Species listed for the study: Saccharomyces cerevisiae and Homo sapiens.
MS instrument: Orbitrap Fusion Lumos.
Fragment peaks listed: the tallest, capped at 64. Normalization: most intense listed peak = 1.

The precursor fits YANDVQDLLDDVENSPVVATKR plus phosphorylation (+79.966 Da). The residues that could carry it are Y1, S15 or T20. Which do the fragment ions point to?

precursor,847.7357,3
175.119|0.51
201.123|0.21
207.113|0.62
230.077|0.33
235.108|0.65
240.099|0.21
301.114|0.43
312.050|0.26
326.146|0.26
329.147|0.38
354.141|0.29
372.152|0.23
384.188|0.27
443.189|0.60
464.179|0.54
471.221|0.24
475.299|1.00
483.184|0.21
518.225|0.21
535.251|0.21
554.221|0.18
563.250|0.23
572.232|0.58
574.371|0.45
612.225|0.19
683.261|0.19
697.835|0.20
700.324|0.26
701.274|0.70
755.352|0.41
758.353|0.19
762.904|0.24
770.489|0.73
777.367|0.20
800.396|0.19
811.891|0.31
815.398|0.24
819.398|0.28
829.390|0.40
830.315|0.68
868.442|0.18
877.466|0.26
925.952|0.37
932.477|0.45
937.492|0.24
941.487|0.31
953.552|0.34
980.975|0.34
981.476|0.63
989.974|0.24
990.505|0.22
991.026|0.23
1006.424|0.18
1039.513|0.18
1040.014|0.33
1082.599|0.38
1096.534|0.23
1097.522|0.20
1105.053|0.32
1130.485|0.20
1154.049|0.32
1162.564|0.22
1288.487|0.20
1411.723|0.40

S15 fits y(4) at 475.299, y(5) at 574.371 and y(7) at 770.489; the alternative, T20, fails to. Ion evidence (b(2) at 235.108, b(4) at 464.179 and y(13)++ at 755.352) fits S15, not Y1. The residue carrying it is S15: YANDVQDLLDDVENS(+79.97)PVVATKR.

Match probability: 99%
Fragment annotation: 175.119 [y(1)], 207.113 [a(2)], 230.077 [int. ND], 235.108 [b(2)], 301.114 [int. AND], 329.147 [int. NDV], 464.179 [b(4)], 475.299 [y(4)], 535.251 [a(5)], 563.250 [b(5)], 574.371 [y(5)], 697.835 [y(12)++], 755.352 [y(13)++], 762.904 [y(14)-H3PO4++], 770.489 [y(7)], 811.891 [y(14)++], 868.442 [y(15)++], 925.952 [y(16)++], 937.492 [y(8)], 953.552 [y(9)-H3PO4], 980.975 [y(17)-H2O++], 981.476 [y(17)-NH3++], 989.974 [y(17)++], 1039.513 [y(18)++], 1040.014 [y(18)++ M+1], 1082.599 [y(10)-H3PO4], 1105.053 [y(20)-H3PO4++], 1154.049 [y(20)++], 1162.564 [y(10)-H2O], 1411.723 [y(13)-H3PO4]